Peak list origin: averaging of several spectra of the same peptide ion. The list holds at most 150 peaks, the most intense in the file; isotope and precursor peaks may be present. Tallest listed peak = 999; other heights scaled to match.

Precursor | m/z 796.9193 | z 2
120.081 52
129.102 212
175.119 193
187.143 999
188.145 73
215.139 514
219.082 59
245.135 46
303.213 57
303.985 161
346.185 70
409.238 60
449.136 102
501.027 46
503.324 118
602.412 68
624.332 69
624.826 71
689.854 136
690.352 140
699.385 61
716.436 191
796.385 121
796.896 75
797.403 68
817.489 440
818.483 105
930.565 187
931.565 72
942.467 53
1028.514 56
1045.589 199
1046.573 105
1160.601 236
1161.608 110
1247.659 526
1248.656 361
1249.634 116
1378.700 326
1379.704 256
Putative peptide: TLMSDDLTNVTVKR
Confidence: secure
Mods: none | Molecular formula: C66H117N19O24S | Protein: Uncharacterized lipoprotein YedD (yedD, P31063) | Location: 81-94 | Species: Escherichia coli
Matched peaks: y1 175.12, a2 187.14, a2 M+1 188.15, b2 215.14, internal MS 219.08, internal LM 245.14, y2 303.21, b3 346.19, y7++ 409.24, internal MSDD 449.14, y4 503.32, y5 602.41, y11++ 624.33, y11++ M+1 624.83, y12++ 689.85, y12++ M+1 690.35, y6 716.44, y7 817.49, y7 M+1 818.48, y8 930.57, y8 M+1 931.57, y9 1045.59, y10 1160.60, y10 M+1 1161.61, y11 1247.66, y11 M+1 1248.66, y12 1378.70, y12 M+1 1379.70

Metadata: The origin of the sample is Escherichia coli. Fragmented by HCD.